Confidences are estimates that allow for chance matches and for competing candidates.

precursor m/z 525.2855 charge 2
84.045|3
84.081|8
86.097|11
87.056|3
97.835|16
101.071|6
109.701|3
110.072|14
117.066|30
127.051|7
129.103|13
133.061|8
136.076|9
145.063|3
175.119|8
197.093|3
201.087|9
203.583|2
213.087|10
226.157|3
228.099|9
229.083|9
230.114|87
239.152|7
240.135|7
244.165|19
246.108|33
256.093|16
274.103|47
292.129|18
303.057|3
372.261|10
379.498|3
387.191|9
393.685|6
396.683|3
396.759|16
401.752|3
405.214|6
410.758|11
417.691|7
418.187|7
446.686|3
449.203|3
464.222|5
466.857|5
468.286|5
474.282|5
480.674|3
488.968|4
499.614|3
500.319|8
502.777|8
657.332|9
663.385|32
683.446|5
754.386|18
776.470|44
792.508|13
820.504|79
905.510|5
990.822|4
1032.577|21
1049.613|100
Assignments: y2 = 244.17; y3 = 372.26; y4 = 500.32; y5 = 663.39; y6 = 776.47; y7 = 905.51; b1 = 145.06; b2 = 274.10; b3 = 387.19; y1-H2O = 129.10; y2-H2O = 226.16; b2-H2O = 256.09; a1 = 117.07; a2 = 246.11; int. IYQ = 405.21; E-H2O immonium = 84.05; K-NH3 immonium = 84.08; L/I immonium = 86.10; Q immonium = 101.07; Y immonium = 136.08
ID: [+57.0215]-SEIYQKPK (0.60) / SE[+57.0215]IYQKPK (0.25)
Same sequence; the site is what is uncertain.

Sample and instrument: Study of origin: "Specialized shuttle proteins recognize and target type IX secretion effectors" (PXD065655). This one is from Flavobacterium johnsoniae. Conditions of this sample: strain: CJ1827 (streptomycin-resistant derivative of ATCC 17061); material: cell lysate; medium: Casitone Yeast Extract (CYE); extract: anti-GFP co-immunoprecipitation after DSSO cross-linking. Digest: trypsin. The experiment used Q Exactive Plus as its mass spectrometer. Fragments with a clear isotope pattern were recalculated as singly charged ions.